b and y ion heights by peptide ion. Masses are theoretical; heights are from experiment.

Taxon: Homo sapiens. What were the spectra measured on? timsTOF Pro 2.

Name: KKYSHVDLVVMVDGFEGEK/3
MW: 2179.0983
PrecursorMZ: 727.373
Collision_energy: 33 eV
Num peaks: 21
429.727 66 b7++
486.269 54 b8++
535.803 100 b9++
555.760 42 y10++
585.338 68 b10++
650.858 46 b11++
666.309 47 y6+
700.392 63 b12++
757.905 37 b13++
781.336 21 y7+
786.416 36 b14++
858.447 31 b7+
880.405 44 y8+
924.472 26 b16++
971.531 43 b8+
1011.445 37 y9+
1070.599 26 b9+
1110.514 58 y10+
1169.668 21 b10+
1209.582 28 y11+
1437.693 30 y13+

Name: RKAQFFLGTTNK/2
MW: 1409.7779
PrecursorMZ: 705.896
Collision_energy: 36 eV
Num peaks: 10
463.251 77 y4+
484.299 90 b4+
520.273 54 y5+
631.367 100 b5+
778.436 33 b6+
780.425 39 y7+
891.520 37 b7+
948.541 33 b8+
1049.589 44 b9+
1150.637 85 b10+

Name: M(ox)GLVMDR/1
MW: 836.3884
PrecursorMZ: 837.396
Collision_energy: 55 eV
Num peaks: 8
290.146 46 y2+
318.148 60 b3+
417.217 100 b4+
421.186 67 y3+
520.255 35 y4+
548.257 88 b5+
663.284 71 b6+
690.360 68 y6+

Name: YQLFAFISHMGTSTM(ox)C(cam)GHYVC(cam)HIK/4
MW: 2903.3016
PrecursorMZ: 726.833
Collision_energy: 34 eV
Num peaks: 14
292.129 100 b2+
405.213 62 b3+
552.282 43 b4+
587.268 97 y9++
805.350 70 y13++
819.418 6 y6+
833.860 70 y14++
866.397 87 b15++
899.381 49 y15++
967.910 37 y16++
1011.426 43 y17++
1013.499 42 y8+
1141.502 74 y19++
1174.518 95 b20++

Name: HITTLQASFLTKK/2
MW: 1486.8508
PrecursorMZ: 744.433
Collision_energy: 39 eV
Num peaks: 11
251.150 73 b2+
376.255 100 y3+
566.330 76 b5+
636.408 62 y5+
794.477 62 y7+
852.457 45 b8+
922.536 54 y8+
1035.620 31 y9+
1213.658 66 b11+
1237.715 37 y11+
1350.799 68 y12+

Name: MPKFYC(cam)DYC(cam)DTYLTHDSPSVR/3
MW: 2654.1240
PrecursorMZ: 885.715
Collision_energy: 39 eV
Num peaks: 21
357.195 33 b3+
504.264 42 b4+
545.304 54 y5+
553.228 77 b8++
638.320 53 y11++
660.331 74 y6+
667.327 35 b5+
797.390 59 y7+
827.358 57 b6+
857.380 50 y14++
898.438 34 y8+
914.894 28 y15++
929.878 61 b14++
942.385 39 b7+
994.909 82 y16++
1011.522 31 y9+
1055.921 100 b16++
1076.441 98 y17++
1149.975 37 y18++
1275.633 17 y11+
1644.617 41 b12+

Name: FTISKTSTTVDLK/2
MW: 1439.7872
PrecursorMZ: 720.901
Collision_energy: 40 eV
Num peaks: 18
249.123 100 b2+
260.197 69 y2+
375.224 89 y3+
449.239 94 b4+
575.340 61 y5+
577.334 64 b5+
678.382 50 b6+
763.420 70 y7+
765.414 68 b7+
864.467 84 y8+
866.462 41 b8+
967.509 62 b9+
992.562 77 y9+
1079.594 72 y10+
1181.605 11 b11+
1192.678 96 y11+
1293.726 16 y12+
1294.689 23 b12+

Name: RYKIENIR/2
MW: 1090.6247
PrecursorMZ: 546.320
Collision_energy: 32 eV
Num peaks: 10
288.203 31 y2+
402.246 45 y3+
448.267 41 b3+
531.289 54 y4+
561.351 16 b4+
644.373 35 y5+
690.393 47 b5+
804.436 32 b6+
917.520 33 b7+
935.531 100 y7+

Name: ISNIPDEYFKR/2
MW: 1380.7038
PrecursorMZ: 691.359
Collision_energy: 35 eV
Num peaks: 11
303.214 60 y2+
315.166 72 b3+
428.250 100 b4+
613.346 61 y4+
742.388 90 y5+
857.415 31 y6+
932.436 19 b8+
954.468 84 y7+
1067.552 34 y8+
1181.595 44 y9+
1268.627 23 y10+

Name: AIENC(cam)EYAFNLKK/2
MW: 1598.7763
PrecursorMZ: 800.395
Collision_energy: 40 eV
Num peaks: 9
428.214 58 b4+
649.403 27 y5+
717.287 100 b6+
720.440 55 y6+
880.351 58 b7+
883.504 37 y7+
951.388 31 b8+
1012.546 27 y8+
1172.577 8 y9+

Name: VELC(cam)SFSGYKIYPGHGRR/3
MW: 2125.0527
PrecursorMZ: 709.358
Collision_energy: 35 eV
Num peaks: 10
502.233 48 b4+
542.312 70 y9++
652.355 100 y11++
695.871 71 y12++
769.405 93 y13++
812.921 62 y14++
880.387 58 b8+
892.936 85 y15++
949.478 79 y16++
1013.999 86 y17++

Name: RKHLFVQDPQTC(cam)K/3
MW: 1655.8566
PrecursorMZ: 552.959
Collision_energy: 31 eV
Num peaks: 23
211.635 84 b3++
268.177 32 b4++
341.711 50 b5++
391.245 51 b6++
408.191 61 y3+
422.262 99 b3+
488.232 50 y8++
512.788 100 b8++
535.346 29 b4+
536.250 37 y4+
625.344 48 b10++
633.302 63 y5+
682.415 21 b5+
686.838 46 y11++
748.329 50 y6+
755.883 80 b12++
781.483 22 b6+
876.388 49 y7+
909.542 22 b7+
975.456 80 y8+
1024.569 30 b8+
1122.525 54 y9+
1235.609 20 y10+

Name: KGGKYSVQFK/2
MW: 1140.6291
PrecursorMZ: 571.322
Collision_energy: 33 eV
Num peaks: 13
294.181 80 y2+
371.240 60 b4+
422.240 49 y3+
521.308 86 y4+
534.303 77 b5+
608.340 71 y5+
621.336 78 b6+
720.404 94 b7+
771.404 82 y6+
848.462 94 b8+
899.499 54 y7+
995.531 53 b9+
1013.541 100 y9+

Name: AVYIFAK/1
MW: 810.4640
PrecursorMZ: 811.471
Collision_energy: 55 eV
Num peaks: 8
218.150 42 y2+
334.176 100 b3+
365.218 65 y3+
447.260 80 b4+
478.302 76 y4+
594.329 35 b5+
641.366 73 y5+
665.366 74 b6+